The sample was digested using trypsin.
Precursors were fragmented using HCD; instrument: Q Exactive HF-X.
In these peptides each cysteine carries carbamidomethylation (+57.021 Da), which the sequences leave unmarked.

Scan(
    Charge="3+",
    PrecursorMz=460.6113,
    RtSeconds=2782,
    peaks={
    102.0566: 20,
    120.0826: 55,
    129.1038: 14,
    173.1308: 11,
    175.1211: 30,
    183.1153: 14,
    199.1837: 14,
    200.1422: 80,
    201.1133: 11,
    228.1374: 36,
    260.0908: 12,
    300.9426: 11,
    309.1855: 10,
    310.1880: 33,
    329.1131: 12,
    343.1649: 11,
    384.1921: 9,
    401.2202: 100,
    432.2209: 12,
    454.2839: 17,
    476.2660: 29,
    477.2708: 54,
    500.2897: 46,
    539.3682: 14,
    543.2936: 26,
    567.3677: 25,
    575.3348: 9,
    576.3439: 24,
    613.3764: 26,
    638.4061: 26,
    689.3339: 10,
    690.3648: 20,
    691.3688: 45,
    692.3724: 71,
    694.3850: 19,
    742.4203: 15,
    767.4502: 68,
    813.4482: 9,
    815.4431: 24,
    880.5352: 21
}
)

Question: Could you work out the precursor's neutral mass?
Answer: The neutral mass is 1378.812 Da, from (m/z − 1.00728) × 3.

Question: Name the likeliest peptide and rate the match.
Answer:
* RPISIAEIVPER | secure

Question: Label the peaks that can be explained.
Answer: y3 = 401.2202 | b7 = 767.4502 | y4 = 500.2897 | y1 = 175.1211 | y5 = 613.3764 | b6 = 638.4061 | b5 = 567.3677 | b8 = 880.5352 | imm E = 102.0566 | b4 = 454.2839 | y6 = 742.4203 | y3++ = 201.1133 | y3-NH3 = 384.1921
Probably mixed in: NLDVPGFR (2+), giving b2 = 228.1374 | b3 = 343.1649 | y4 = 476.2660 | y5 = 575.3348 | y6 = 690.3648